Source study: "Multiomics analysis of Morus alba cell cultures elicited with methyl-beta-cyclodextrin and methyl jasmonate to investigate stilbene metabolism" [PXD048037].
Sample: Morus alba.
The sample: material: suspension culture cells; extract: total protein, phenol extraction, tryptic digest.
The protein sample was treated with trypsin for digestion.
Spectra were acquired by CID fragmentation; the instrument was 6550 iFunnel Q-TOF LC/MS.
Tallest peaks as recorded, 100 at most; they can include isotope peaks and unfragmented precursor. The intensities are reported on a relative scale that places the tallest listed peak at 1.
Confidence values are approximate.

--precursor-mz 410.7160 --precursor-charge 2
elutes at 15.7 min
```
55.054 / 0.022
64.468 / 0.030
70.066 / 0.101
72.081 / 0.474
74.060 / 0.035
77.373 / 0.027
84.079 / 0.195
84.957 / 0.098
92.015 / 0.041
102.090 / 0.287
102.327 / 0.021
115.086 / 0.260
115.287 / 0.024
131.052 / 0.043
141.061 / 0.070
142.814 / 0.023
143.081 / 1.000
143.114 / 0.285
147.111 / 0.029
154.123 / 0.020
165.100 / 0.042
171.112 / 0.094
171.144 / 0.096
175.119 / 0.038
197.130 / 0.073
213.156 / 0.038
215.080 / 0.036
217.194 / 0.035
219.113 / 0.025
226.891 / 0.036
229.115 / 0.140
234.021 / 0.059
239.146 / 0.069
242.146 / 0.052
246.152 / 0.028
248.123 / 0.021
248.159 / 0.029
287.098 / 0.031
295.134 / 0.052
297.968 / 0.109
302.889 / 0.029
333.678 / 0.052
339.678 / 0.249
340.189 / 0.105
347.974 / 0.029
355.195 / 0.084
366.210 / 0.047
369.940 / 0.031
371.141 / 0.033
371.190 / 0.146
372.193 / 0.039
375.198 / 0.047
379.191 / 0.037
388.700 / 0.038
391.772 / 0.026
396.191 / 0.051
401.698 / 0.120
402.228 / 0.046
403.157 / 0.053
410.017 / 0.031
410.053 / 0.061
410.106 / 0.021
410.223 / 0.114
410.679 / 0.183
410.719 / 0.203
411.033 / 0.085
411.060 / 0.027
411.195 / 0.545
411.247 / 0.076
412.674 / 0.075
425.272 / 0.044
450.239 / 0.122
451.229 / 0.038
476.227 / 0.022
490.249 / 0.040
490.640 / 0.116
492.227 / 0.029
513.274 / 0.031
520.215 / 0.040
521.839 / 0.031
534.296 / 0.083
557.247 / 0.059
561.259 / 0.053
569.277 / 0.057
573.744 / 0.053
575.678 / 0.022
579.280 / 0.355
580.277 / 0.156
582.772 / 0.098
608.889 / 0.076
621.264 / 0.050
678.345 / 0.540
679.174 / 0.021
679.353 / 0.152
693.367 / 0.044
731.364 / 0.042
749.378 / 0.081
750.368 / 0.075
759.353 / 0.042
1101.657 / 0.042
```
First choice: AAVEAMTK, probability 98%
Chemical formula: C34H61N9O12S; Explained intensity: 44%; Bonds covered: 7 of 7; Observed mass: 819.417 Da
Marked peaks: imm(V) = 72.081, imm(T) = 74.060, imm(K-NH3) = 84.079, a2 = 115.086, b2 = 143.081, y1 = 147.111, int AV = 171.112, int VE = 229.115, b3 = 242.146, y2 = 248.159, y6 2+ = 339.678, b4 = 371.190, b4 13C = 372.193, y7 2+ = 375.198, y3 = 379.191, y4 = 450.239, y5-H2O = 561.259, y5 = 579.280, y6 = 678.345, y6 13C = 679.353, y7-H2O = 731.364, y7 = 749.378